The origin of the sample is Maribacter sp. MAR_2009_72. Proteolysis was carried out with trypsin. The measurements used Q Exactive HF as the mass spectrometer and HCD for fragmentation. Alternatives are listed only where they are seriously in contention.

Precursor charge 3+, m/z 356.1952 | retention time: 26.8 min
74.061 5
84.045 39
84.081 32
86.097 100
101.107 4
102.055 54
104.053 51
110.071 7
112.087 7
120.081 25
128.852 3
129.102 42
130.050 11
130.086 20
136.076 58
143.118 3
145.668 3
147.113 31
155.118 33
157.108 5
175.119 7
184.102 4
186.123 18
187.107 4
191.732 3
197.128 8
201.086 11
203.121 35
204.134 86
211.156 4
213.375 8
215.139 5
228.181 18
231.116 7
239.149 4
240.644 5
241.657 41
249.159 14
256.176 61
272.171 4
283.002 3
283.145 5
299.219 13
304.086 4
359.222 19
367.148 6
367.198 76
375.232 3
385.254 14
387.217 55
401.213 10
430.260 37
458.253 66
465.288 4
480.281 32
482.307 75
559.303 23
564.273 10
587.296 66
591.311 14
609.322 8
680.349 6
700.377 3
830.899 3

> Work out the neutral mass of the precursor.
Subtract 1.00728 from the m/z and multiply the result by 3: 1065.564 Da.

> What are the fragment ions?
y1 (147.113), y1++ (74.061), y2 (204.134), y3 (367.198), y3++ (184.102), y4 (480.281), y4++ (240.644), y5 (609.322), b2 (256.176), b3 (387.217), b4 (458.253), b5 (587.296), b6 (700.377), y1-H2O (129.102), y1-NH3 (130.086), y2-H2O (186.123), y2-NH3 (187.107), y5-H2O (591.311), b2-NH3 (239.149), b2-NH3++ (120.081), a2 (228.181), a3 (359.222), a4 (430.260), a5 (559.303), int AE (201.086), int VM-CO (203.121), int VM (231.116), imm. E-H2O (84.045), imm. K-NH3 (84.081), imm. L/I (86.097), imm. K (101.107), imm. E (102.055), imm. M (104.053), imm. R-NH3 (112.087), imm. Y (136.076)

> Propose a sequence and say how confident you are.
RVMAELYGK - 99%

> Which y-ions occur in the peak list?
y1, y2, y3, y4 and y5.

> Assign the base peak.
The ion imm. L/I gives the peak at m/z 86.097; it corresponds to the immonium ion of leucine or isoleucine.

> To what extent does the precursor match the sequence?
Using the theoretical m/z of 356.1953, one obtains an error of -0.3 ppm.